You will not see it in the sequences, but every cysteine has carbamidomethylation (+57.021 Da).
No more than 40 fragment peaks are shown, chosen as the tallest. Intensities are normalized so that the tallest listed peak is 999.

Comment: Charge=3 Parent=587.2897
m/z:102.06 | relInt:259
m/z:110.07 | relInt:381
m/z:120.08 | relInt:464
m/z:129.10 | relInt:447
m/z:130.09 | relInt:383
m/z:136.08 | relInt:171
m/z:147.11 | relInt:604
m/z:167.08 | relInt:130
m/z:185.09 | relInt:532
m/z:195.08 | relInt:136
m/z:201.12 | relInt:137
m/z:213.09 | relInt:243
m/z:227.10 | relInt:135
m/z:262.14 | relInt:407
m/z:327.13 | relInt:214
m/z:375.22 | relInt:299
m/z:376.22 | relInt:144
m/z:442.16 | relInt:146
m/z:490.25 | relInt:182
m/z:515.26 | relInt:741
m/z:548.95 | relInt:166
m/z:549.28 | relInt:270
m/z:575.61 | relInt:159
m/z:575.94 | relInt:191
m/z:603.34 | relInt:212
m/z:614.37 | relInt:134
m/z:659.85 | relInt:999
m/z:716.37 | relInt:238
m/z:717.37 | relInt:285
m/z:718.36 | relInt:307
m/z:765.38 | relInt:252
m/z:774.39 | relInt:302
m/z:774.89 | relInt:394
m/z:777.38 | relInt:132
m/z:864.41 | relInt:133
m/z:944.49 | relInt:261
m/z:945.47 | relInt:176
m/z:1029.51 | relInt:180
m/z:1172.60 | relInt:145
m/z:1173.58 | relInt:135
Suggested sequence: DPNDPYRALDIDLDK
Reliability: very high, 99%
Other contenders: none found
Elemental formula: C76H118N20O28
Monoisotopic mass: 1758.8424 Da
Precursor error: +2.7 ppm
Bond coverage: 10 of 14
Taxon: Homo sapiens
Order not shown by the fragments: P5-L9
Explained peaks:
129.10 → y1-H2O
130.09 → y1-NH3
136.08 → immonium Y
147.11 → y1
185.09 → a2
195.08 → b2-H2O
213.09 → b2
262.14 → y2
327.13 → b3
375.22 → y3
442.16 → b4
490.25 → y4
548.95 → y14^3
549.28 → y14^3 iso1
603.34 → y5
659.85 → y11^2
716.37 → int(PYRALD)
717.37 → y12^2
718.36 → y6
765.38 → y13-H2O^2
774.39 → y13^2
774.89 → y13^2 iso1

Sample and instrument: Sample from Homo sapiens. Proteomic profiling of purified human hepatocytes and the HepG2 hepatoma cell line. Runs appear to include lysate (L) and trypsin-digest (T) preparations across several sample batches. Experimental condition: method: Q Exactive, LC-MS/MS. Digestion: trypsin. Fragmentation technique: HCD.